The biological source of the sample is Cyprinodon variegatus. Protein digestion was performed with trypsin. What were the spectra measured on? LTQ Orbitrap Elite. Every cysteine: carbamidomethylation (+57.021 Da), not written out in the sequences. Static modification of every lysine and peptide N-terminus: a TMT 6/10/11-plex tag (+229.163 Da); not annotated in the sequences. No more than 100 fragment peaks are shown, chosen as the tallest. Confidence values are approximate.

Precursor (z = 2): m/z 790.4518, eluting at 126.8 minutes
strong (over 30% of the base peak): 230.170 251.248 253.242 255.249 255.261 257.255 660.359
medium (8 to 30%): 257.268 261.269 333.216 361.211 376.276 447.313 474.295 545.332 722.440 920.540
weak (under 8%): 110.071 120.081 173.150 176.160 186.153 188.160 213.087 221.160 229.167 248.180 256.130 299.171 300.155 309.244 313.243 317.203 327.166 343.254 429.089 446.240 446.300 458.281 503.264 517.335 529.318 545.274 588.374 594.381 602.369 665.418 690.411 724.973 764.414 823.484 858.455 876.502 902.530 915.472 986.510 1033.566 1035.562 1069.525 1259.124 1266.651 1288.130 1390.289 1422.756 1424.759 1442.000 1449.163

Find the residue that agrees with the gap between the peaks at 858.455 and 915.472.
A difference of 57.017 is observed; it matches glycine (G), residue mass 57.021.

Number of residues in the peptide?
11 residues.

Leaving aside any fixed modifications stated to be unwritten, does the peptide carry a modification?
The answer is no.

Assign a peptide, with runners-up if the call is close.
MLADPTGAFAK, near certain, 99%

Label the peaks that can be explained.
- F immonium, 120.081
- intact tag, 230.170
- internal PTG, 256.130
- internal LAD, 300.155
- internal PTGA, 327.166
- a1, 333.216
- b1, 361.211
- y1, 376.276
- a2, 446.300
- y2, 447.313
- b2, 474.295
- a3, 517.335
- internal PTGAFA, 545.274
- b3, 545.332
- y3, 594.381
- b4, 660.359
- y4, 665.418
- y5, 722.440
- y6, 823.484
- b6, 858.455
- y7-18, 902.530
- b7, 915.472
- y7, 920.540
- b8, 986.510
- y8, 1035.562